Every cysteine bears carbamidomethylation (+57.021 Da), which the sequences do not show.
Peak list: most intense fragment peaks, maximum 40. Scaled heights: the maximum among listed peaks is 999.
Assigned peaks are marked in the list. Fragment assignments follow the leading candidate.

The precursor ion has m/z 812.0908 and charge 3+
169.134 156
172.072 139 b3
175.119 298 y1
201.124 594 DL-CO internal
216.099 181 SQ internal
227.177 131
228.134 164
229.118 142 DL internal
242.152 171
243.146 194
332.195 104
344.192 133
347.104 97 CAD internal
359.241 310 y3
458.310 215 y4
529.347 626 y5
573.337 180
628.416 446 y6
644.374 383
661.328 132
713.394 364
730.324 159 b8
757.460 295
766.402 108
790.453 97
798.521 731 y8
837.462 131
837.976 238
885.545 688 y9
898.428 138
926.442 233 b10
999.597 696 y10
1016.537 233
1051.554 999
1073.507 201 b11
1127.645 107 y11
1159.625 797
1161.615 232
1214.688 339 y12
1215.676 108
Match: GGGVCADLPVFFSQNSGLVAVLAR
Chance of being right: 0.99
Modifications: only the fixed ones
Precursor mass error: +1.3 ppm
Explained intensity: 53%
Bonds covered: 14 of 23
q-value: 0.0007
From protein: Nuclear pore complex protein Nup133 (nup133, F1QNV4)
Taxon: Danio rerio
Neutral mass: 2433.251 Da

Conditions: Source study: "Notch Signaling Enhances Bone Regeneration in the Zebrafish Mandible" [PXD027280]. The sample was prepared from Danio rerio. Recorded for this sample: material: regenerating mandible tissue. Digestion was done with trypsin. For these measurements the instrument was Q Exactive HF. Where isotope peaks gave a fragment's charge, it was converted to its singly charged m/z.